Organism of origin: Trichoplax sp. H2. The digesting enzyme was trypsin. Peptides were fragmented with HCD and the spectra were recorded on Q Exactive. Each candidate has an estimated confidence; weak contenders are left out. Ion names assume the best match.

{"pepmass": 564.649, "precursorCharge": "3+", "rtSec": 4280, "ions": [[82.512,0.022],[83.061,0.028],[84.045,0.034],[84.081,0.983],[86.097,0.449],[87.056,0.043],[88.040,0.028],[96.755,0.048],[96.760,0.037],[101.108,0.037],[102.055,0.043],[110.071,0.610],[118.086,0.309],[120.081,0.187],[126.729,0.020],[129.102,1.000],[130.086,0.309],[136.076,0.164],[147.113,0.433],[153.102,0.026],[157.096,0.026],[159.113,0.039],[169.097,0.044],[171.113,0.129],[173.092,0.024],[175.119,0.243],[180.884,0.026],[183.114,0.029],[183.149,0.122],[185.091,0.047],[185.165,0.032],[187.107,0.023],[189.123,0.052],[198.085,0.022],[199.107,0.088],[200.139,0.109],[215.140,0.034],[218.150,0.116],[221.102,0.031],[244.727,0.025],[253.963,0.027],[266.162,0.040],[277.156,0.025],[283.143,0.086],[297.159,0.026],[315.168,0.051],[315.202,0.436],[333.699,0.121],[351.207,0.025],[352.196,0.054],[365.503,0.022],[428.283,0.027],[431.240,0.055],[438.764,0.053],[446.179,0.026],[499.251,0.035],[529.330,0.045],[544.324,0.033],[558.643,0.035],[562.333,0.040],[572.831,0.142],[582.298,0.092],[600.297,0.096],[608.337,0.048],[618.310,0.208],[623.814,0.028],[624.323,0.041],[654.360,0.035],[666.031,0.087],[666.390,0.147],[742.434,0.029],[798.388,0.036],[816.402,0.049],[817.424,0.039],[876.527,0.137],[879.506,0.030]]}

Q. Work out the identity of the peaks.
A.
| m/z | ion |
|---|---|
| 84.08 | imm K-NH3 |
| 86.10 | imm L/I |
| 88.04 | imm D |
| 101.11 | a1 |
| 110.07 | imm H |
| 129.10 | y1-H2O |
| 130.09 | y1-NH3 |
| 147.11 | y1 |
| 169.10 | int. PA |
| 171.11 | int. TP-CO |
| 183.11 | b2-NH3 |
| 199.11 | int. TP |
| 200.14 | b2 |
| 215.14 | int. TI |
| 218.15 | y2 |
| 297.16 | b3-H2O |
| 315.17 | b3 |
| 315.20 | y3 |
| 333.70 | y6 2+ |
| 352.20 | int. IHT |
| 428.28 | y4 |
| 438.76 | y8 2+ |
| 499.25 | b5-H2O |
| 529.33 | y5 |
| 558.64 | p-H2O 3+ |
| 562.33 | int. PIHTI |
| 582.30 | b11 2+ |
| 600.30 | b6-H2O |
| 618.31 | b6 |
| 623.81 | b12-H2O 2+ |
| 624.32 | b12-NH3 2+ |
| 666.39 | y6 |
| 798.39 | b8-H2O |
| 816.40 | b8 |
| 876.53 | y8 |

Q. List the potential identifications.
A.
1) KADTTTPTPIHTIPAK (prob. 99%)